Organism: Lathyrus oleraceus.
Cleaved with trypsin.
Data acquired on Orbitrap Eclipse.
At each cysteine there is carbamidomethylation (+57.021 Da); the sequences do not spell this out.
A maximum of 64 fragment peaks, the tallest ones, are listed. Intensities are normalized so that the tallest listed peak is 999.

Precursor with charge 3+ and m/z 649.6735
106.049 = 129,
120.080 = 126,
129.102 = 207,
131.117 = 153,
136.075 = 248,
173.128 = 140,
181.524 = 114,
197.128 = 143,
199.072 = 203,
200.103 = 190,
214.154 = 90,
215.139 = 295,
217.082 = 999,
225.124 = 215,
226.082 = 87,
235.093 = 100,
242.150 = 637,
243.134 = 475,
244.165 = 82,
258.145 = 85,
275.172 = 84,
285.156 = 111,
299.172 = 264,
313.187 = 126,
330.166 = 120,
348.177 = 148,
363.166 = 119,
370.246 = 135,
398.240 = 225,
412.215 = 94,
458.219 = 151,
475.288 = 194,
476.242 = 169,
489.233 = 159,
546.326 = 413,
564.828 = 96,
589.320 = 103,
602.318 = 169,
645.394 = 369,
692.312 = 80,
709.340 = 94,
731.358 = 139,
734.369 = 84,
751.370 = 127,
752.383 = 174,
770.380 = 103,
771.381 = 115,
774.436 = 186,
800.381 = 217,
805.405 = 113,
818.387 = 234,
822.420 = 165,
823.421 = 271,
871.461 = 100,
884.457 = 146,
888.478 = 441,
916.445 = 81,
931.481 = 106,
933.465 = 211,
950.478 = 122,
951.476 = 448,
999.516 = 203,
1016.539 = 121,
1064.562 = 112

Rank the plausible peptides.
DKSSAIESLQNEVASLQK
Probability: 0.99

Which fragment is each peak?
888.478 = y8; 546.326 = y5; 645.394 = y6; 818.387 = b8; 800.381 = b8-H2O; 129.102 = y1-H2O; 999.516 = y9-NH3; 475.288 = y4; 774.436 = y7; 602.318 = b6; 489.233 = b5; 731.358 = b7; 370.246 = y3-H2O; 1016.539 = y9; 330.166 = internal IES; 771.381 = b15-H2O++; 931.481 = b9; 871.461 = y8-NH3; 258.145 = y2-NH3; 275.172 = y2

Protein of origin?
Uncharacterized protein (KIW84_050848, A0A9D4WKU0, Pisum sativum), residues 77 to 94.